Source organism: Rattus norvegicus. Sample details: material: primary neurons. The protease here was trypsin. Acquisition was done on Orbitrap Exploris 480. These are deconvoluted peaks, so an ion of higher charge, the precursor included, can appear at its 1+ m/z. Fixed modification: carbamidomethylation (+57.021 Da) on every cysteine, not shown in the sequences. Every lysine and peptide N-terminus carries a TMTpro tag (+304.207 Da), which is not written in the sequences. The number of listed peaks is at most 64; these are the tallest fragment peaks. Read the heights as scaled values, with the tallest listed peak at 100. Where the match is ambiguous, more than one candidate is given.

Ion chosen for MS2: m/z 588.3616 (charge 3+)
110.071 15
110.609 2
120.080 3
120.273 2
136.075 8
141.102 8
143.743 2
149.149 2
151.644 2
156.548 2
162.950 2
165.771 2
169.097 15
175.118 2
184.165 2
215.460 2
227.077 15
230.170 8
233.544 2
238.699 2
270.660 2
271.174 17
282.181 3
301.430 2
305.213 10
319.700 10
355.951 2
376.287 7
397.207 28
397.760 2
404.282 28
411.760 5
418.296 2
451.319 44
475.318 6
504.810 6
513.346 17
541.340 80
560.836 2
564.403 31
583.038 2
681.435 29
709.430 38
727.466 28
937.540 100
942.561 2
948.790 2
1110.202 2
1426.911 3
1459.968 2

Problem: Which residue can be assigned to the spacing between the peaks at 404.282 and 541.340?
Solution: Measured gap 137.058 versus residue mass 137.059: a match to histidine (H).

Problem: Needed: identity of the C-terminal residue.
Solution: Lysine (K).

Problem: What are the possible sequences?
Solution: VHPALDVYIK [99%]

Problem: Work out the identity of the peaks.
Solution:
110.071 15 imm(H)
110.609 2 none
120.080 3 none
120.273 2 none
136.075 8 imm(Y)
141.102 8 PA-CO internal
143.743 2 none
149.149 2 none
151.644 2 none
156.548 2 none
162.950 2 none
165.771 2 none
169.097 15 PA internal
175.118 2 none
184.165 2 none
215.460 2 none
227.077 15 none
230.170 8 none
233.544 2 none
238.699 2 none
270.660 2 none
271.174 17 b2++
282.181 3 PAL internal
301.430 2 none
305.213 10 intact tag
319.700 10 b3++
355.951 2 none
376.287 7 a1
397.207 28 PALD internal
397.760 2 none
404.282 28 b1
411.760 5 b5++
418.296 2 none
451.319 44 y1
475.318 6 none
504.810 6 none
513.346 17 a2
541.340 80 b2
560.836 2 none
564.403 31 y2
583.038 2 none
681.435 29 a4
709.430 38 b4
727.466 28 y3
937.540 100 b6
942.561 2 none
948.790 2 none
1110.202 2 none
1426.911 3 none
1459.968 2 none

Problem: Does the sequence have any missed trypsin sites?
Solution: There are none.

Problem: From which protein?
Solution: Testis expressed 264 (Tex264, A6I2V0), residues 151 to 160.

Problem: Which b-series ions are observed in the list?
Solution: b1, b2, b3, b4, b5 and b6.